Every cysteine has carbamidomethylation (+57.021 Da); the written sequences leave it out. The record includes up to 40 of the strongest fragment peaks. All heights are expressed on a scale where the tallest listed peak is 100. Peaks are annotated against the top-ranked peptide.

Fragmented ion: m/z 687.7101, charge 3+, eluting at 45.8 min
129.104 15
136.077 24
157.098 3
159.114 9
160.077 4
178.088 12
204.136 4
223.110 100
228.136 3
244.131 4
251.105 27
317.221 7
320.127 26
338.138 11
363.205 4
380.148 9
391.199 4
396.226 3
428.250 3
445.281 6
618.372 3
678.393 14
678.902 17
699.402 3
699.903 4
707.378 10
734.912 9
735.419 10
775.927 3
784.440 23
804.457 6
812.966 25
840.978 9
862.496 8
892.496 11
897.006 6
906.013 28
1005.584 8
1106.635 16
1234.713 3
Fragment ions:
- 204.14: y2
- 317.22: y3
- 159.11: y3++
- 445.28: y4
- 707.38: y6
- 892.50: y8
- 1005.58: y9
- 1106.64: y10
- 1234.71: y11
- 699.40: y12++
- 734.91: y13++
- 812.97: y15++
- 862.50: y16++
- 906.01: y17++
- 251.11: b2
- 338.14: b3
- 129.10: y1-H2O
- 428.25: y4-NH3
- 804.46: y15-NH3++
- 897.01: y17-H2O++
- 320.13: b3-H2O
- 223.11: a2
- 157.10: internal VG
- 228.14: internal GVA
- 244.13: internal SVG
- 363.21: internal AYK
- 391.20: internal KFD
- 136.08: immonium Y
- 699.90: y12++ iso1
- 735.42: y13++ iso1
Possible identities:
1) SYSVGVAYKTLGKFDQLGK	0.99
PTMs: none
Formula: C95H149N23O28
Calculated monoisotopic mass: 2060.0942 Da
Error: +6.9 ppm
Share of listed intensity explained: 81%
Bond coverage: 13 of 18
Taxon: Homo sapiens
Precursor neutral mass: 2060.108 Da
Residues the ladder does not order: S1-Y2, G5-V6, G12-K13, F14-D15, G18-K19

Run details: This sample is of Homo sapiens origin. The proteins had been digested by trypsin. Ions fragmented via HCD.